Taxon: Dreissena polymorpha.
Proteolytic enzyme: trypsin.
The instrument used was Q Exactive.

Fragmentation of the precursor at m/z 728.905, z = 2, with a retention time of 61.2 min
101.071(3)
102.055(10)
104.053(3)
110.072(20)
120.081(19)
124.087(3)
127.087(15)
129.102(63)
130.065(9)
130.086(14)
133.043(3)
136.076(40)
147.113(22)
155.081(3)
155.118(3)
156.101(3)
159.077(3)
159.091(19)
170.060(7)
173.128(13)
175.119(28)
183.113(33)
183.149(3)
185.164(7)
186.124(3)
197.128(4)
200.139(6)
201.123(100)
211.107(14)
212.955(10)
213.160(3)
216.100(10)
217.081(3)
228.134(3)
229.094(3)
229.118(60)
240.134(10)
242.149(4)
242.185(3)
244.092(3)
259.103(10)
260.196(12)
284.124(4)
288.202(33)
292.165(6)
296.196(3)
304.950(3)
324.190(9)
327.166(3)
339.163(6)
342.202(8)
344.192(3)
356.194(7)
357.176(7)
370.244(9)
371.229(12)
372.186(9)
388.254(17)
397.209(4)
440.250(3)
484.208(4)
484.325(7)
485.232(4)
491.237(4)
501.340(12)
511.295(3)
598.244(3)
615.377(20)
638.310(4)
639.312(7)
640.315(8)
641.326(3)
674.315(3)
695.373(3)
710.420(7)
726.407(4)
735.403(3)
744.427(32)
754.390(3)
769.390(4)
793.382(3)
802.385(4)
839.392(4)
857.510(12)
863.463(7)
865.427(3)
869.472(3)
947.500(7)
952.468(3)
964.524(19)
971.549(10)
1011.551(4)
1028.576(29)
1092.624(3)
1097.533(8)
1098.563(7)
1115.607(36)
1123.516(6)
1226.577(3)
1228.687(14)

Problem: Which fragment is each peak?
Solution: y1+ +K 147.113 | y2+ +I 260.196 | y3+ +Q 388.254 | y4+ +I 501.340 | y5+ +N 615.377 | y6+ +E 744.427 | y7+ +I 857.510 | y8+ +N 971.549 | y9+ +G 1028.576 | y10+ +S 1115.607 | y11+ +L 1228.687 | b2+ +EV 229.118 | b3+ +L 342.202 | y1-H2O+ 129.102 | y1-NH3+ 130.086 | y2-H2O+ 242.185 | y3-H2O+ 370.244 | y3-NH3+ 371.229 | y6-H2O+ 726.407 | y9-NH3+ 1011.551 | b2-H2O+ 211.107 | b3-H2O+ 324.190 | b7-H2O+ 695.373 | a1+ 102.055 | a2+ 201.123 | VL-CO internal 185.164 | NI-CO internal 200.139 | VL internal 213.160 | NI internal 228.134 | IQ internal 242.149 | EN internal 244.092 | SGN internal 259.103 | NIE-H2O internal 339.163 | NIQ internal 356.194 | NIE internal 357.176 | LSGN internal 372.186 | ENIQ internal 485.232 | imm. Q 101.071

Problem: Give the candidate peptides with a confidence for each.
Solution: EVLSGNIENIQIK
Est. probability: 0.99

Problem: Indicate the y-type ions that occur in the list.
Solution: y1, y2, y3, y4, y5, y6, y7, y8, y9, y10 and y11.

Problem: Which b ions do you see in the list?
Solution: b2 and b3.

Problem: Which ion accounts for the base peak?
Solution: Assignment for m/z 201.123: a2+, i.e. the first 2 residues (EV), charge 1+, minus CO.